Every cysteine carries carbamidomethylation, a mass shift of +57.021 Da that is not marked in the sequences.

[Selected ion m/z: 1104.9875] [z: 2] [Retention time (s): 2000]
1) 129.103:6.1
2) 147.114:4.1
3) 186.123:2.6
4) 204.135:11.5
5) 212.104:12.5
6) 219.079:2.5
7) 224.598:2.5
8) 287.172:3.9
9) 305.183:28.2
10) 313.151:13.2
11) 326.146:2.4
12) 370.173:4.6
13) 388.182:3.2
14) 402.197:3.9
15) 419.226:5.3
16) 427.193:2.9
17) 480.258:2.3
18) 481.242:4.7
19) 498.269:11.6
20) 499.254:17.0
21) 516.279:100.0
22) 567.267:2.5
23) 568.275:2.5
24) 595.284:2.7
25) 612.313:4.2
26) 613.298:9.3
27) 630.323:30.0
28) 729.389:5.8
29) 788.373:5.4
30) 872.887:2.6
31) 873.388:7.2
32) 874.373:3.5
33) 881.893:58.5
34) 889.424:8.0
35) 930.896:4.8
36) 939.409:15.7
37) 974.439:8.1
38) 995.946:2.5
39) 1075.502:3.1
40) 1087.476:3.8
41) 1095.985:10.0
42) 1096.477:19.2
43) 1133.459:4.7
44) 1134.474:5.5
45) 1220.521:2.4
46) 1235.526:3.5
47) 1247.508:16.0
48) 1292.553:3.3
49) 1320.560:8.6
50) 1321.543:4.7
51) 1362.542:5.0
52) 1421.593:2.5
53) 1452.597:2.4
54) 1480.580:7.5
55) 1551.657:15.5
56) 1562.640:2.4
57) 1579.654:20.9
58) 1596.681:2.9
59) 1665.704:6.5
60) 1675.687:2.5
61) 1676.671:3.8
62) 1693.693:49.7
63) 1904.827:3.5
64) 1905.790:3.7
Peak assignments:
147.114 → y1
204.135 → y2
305.183 → y3
419.226 → y4
516.279 → y5
630.323 → y6
729.389 → y7
889.424 → y8
1075.502 → y9
1235.526 → y10
1421.593 → y12
881.893 → y15^2
939.409 → y16^2
995.946 → y17^2
219.079 → b2
788.373 → b7
974.439 → b9
1134.474 → b10
1320.560 → b11
1480.580 → b12
1579.654 → b13
1693.693 → b14
129.103 → y1-H2O
186.123 → y2-H2O
287.172 → y3-H2O
402.197 → y4-NH3
498.269 → y5-H2O
499.254 → y5-NH3
612.313 → y6-H2O
613.298 → y6-NH3
872.887 → y15-H2O^2
873.388 → y15-NH3^2
930.896 → y16-NH3^2
1562.640 → b13-NH3
1675.687 → b14-H2O
1676.671 → b14-NH3
1292.553 → a11
1551.657 → a13
1665.704 → a14
1095.985 → parent-H2O^2
1096.477 → parent-NH3^2
212.104 → internal-NP
313.151 → internal-PNT
326.146 → internal-NPN
370.173 → internal-PNTG
427.193 → internal-NPNT
Peptide call: MSLN(+0.98)GQRGECWCVNPNTGK
Confidence in the match: firm, 99%
Modifications: deamidation on N4
Formula: C89H141N29O31S3
Calculated mass: 2207.9510 Da
Explained intensity: 88%
Backbone bonds with an ion: 14 of 18
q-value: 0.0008

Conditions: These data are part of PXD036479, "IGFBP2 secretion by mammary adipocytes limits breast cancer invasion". This sample is of Homo sapiens origin. Recorded for this sample: material: conditioned medium; extract: GFP-trap immunoprecipitation after DTBP cross-linking. The digesting enzyme was trypsin. Spectra were recorded on Q Exactive HF using HCD fragmentation.